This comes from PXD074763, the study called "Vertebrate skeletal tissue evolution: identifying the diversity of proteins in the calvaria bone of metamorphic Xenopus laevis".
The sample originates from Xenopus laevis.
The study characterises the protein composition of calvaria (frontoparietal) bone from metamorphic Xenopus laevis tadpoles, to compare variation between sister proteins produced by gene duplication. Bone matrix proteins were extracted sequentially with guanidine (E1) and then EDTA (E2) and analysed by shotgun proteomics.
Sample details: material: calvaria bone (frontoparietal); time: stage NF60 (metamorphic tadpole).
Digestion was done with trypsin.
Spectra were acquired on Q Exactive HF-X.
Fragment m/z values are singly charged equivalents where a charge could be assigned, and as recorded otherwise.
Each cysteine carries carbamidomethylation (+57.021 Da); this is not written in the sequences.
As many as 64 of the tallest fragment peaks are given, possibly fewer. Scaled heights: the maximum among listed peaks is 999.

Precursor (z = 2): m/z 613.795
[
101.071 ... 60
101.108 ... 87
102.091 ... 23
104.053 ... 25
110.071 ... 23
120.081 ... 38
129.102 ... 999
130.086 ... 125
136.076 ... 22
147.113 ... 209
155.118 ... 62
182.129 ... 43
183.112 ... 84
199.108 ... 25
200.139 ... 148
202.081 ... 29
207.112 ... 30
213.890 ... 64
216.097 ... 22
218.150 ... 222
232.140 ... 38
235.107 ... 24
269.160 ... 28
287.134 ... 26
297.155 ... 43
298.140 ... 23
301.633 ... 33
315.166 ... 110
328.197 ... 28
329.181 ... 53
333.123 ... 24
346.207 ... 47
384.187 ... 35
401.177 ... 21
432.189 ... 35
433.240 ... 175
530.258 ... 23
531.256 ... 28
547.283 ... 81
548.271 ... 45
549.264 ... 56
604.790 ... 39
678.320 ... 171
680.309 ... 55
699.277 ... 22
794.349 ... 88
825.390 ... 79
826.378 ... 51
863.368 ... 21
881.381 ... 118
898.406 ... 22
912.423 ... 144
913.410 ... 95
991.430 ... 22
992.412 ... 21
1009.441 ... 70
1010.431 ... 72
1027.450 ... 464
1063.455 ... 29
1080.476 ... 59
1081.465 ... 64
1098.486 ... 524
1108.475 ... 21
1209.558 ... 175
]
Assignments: 147.113 (y1) | 218.150 (y2) | 346.207 (y3) | 433.240 (y4) | 547.283 (y5) | 678.320 (y6) | 825.390 (y7) | 912.423 (y8) | 1027.450 (y9) | 1098.486 (y10) | 200.139 (b2) | 315.166 (b3) | 549.264 (b5) | 680.309 (b6) | 794.349 (b7) | 881.381 (b8) | 1009.441 (b9) | 1080.476 (b10) | 129.102 (y1-H2O) | 130.086 (y1-NH3) | 328.197 (y3-H2O) | 329.181 (y3-NH3) | 530.258 (y5-NH3) | 1010.431 (y9-NH3) | 1081.465 (y10-NH3) | 182.129 (b2-H2O) | 183.112 (b2-NH3) | 297.155 (b3-H2O) | 298.140 (b3-NH3) | 384.187 (b4-H2O) | 531.256 (b5-H2O) | 863.368 (b8-H2O) | 432.189 (b8-H2O++) | 991.430 (b9-H2O) | 992.412 (b9-NH3) | 1063.455 (b10-NH3) | 101.108 (a1) | 604.790 (precursor-H2O++) | 202.081 (int NS) | 207.112 (int SF-CO) | 216.097 (int SQ) | 235.107 (int SF) | 287.134 (int SQA) | 333.123 (int MNS) | 401.177 (int NSQA) | 101.071 (imm(Q)) | 104.053 (imm(M)) | 120.081 (imm(F))
Proposed sequence: KAN(+0.98)SFMNSQAK
Assignment confidence: 0.99
Could also be: -
Share of listed intensity explained: 87%
Bonds covered: 10 of 10
Observed mass: 1225.575 Da